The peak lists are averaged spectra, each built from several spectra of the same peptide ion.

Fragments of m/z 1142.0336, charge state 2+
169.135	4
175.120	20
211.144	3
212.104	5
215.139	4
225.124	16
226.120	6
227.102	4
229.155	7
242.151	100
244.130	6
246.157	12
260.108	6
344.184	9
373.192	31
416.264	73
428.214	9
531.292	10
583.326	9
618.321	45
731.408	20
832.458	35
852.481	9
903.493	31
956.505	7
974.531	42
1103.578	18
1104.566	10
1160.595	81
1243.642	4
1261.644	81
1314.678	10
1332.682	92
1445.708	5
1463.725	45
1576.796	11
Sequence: IQMAC[Carbamidomethyl]CLMATGEAATISDGLAR
Certainty: very strong, 99%
PTMs: carbamidomethylation on C5 | Theoretical neutral mass: 2282.0527 Da | Explained intensity: 93% | Order not shown by the fragments: I1-Q2, A4-C6, G19-L20
Identified fragments:
175.120 → y(1) +R
246.157 → y(2) +A
416.264 → y(4) +GL
531.292 → y(5) +D
618.321 → y(6) +S
731.408 → y(7) +I
832.458 → y(8) +T
903.493 → y(9) +A
974.531 → y(10) +A
1103.578 → y(11) +E
1160.595 → y(12) +G
1261.644 → y(13) +T
1332.682 → y(14) +A
1463.725 → y(15) +M
1576.796 → y(16) +L
242.151 → b(2) +IQ
373.192 → b(3) +M
1243.642 → y(13)-H2O
1314.678 → y(14)-H2O
1445.708 → y(15)-H2O
225.124 → b(2)-NH3
215.139 → int(TI)
226.120 → int(AAT-H2O)
244.130 → int(AAT)
260.108 → int(QM)
1104.566 → y(11) isotope

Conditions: Sample source (organism): Escherichia coli. Method used for fragmentation: HCD.